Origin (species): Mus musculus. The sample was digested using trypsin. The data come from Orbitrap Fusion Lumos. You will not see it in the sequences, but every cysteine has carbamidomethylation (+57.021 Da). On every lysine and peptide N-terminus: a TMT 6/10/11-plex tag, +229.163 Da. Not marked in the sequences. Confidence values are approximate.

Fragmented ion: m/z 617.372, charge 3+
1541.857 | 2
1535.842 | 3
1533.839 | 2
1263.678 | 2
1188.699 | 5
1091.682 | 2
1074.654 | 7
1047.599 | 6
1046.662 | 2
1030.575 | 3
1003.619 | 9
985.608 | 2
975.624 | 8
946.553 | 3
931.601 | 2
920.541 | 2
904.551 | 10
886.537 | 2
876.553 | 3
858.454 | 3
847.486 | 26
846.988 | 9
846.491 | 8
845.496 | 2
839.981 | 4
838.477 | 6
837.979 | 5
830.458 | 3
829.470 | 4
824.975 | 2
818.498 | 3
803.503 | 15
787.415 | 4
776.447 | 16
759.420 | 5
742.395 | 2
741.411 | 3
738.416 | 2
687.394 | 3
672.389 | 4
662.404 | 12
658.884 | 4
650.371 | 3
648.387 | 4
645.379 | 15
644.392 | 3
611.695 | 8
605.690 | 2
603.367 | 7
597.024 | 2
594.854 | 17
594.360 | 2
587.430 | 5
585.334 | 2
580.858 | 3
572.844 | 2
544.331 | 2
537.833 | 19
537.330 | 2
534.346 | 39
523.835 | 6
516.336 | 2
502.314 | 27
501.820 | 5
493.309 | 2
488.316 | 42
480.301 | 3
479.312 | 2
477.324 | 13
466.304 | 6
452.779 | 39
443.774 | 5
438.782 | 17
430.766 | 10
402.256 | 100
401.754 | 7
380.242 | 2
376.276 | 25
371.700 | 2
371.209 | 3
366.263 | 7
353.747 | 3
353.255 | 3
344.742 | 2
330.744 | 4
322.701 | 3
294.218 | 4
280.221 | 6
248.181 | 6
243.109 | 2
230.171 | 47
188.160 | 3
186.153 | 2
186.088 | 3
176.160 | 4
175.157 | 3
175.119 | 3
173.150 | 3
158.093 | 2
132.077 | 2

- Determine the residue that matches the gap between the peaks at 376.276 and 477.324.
  The interval measures 101.048 and matches threonine (T), residue mass 101.048.

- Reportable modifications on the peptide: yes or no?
  No, there is none to report.

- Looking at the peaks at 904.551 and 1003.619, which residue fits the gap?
  The step is 99.068; valine (V) has residue mass 99.068 and matches it.

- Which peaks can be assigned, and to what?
  158.093,internal-AN-CO
186.088,internal-AN
230.171,tag ion
243.109,internal-NQ
294.218,b1++
322.701,y4-H2O++
344.742,b2++
376.276,y1
402.256,b3++
443.774,b4-H2O++
452.779,b4++
477.324,y2
493.309,b5-H2O++
502.314,b5++
516.336,y3-H2O
534.346,y3
537.833,b6++
587.430,b1
594.854,b7++
611.695,precursor-NH3+++
644.392,y4-H2O
645.379,y4-NH3
650.371,b8-NH3++
658.884,b8++
662.404,y4
687.394,b9++
759.420,y5-NH3
776.447,y5
803.503,b3
829.470,y6-H2O
830.458,y6-NH3
847.486,y6
876.553,a4
886.537,b4-H2O
904.551,b4
946.553,y7
975.624,a5
985.608,b5-H2O
1003.619,b5
1030.575,y8-NH3
1046.662,a6
1047.599,y8
1074.654,b6
1188.699,b7
1263.678,y10

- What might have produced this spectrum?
  KTDTVANQGTK
Assignment confidence: 0.99

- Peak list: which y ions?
  y1, y2, y3, y4, y5, y6, y7, y8 and y10.

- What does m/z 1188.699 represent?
  m/z 1188.699: b7, the first 7 residues (KTDTVAN), charge 1+.